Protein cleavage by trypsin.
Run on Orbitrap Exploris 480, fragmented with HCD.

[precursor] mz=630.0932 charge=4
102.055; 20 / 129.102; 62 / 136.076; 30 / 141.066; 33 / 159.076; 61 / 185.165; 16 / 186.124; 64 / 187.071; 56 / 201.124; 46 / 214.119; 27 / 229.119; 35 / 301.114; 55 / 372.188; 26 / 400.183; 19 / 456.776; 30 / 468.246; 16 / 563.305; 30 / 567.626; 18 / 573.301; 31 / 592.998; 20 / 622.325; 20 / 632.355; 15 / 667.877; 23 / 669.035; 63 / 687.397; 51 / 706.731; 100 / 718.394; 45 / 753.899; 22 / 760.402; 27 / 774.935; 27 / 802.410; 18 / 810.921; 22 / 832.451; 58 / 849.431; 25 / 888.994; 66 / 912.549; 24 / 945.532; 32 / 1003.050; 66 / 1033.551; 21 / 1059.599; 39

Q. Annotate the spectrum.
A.
- 687.397: y6
- 912.549: y8
- 456.776: y8++
- 718.394: y12++
- 774.935: y13++
- 832.451: y14++
- 888.994: y15++
- 592.998: y15+++
- 945.532: y16++
- 1003.050: y17++
- 669.035: y17+++
- 1059.599: y18++
- 706.731: y18+++
- 187.071: b2
- 301.114: b3
- 400.183: b4
- 129.102: y1-H2O
- 159.076: a2
- 372.188: a4
- 186.124: internal NV-CO
- 201.124: internal ID-CO
- 214.119: internal NV
- 229.119: internal ID
- 102.055: Imm-E

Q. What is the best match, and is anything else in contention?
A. GENVIDILDLHEKEPKPVRGMK
How sure: 99%

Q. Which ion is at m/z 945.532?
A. Identity of m/z 945.532: y16++ - the last 16 residues (ILDLHEKEPKPVRGMK), charge 2+.

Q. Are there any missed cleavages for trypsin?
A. 2, on the C-terminal side of K13 and R19.